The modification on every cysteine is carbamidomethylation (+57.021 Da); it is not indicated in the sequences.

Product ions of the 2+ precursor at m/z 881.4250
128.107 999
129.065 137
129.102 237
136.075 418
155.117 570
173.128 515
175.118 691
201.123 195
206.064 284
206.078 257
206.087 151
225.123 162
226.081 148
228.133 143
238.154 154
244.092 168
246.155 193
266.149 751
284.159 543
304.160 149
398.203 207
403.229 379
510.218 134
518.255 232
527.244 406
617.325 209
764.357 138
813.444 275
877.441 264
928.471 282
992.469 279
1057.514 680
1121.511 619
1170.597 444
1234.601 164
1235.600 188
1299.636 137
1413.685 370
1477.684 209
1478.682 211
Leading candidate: [Carbamyl]-LQNEIEDLM[Oxidation]VDVER
Chance of being right: 0.85
Molecular formula: C72H120N20O29S
Theoretical neutral mass: 1760.8251 Da
Bonds covered: 11 of 13
Observed mass: 1760.835 Da
Residues whose order the peaks leave open: L1-Q2, N3-E4
Matched peaks: 129.102 [a(1)] | 175.118 [y(1)] | 304.160 [y(2)] | 403.229 [y(3)] | 518.255 [y(4)] | 617.325 [y(5)] | 764.357 [y(6)] | 813.444 [y(7)-CH4SO] | 877.441 [y(7)] | 928.471 [y(8)-CH4SO] | 992.469 [y(8)] | 1057.514 [y(9)-CH4SO] | 1121.511 [y(9)] | 1170.597 [y(10)-CH4SO] | 1234.601 [y(10)] | 1235.600 [y(10) 13C] | 1299.636 [y(11)-CH4SO] | 1413.685 [y(12)-CH4SO] | 1477.684 [y(12)] | 1478.682 [y(12) 13C]

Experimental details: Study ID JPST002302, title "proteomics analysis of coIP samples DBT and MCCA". organism=Mus musculus. Proteins were proteolysed with trypsin. Data were collected with HCD fragmentation on Q Exactive.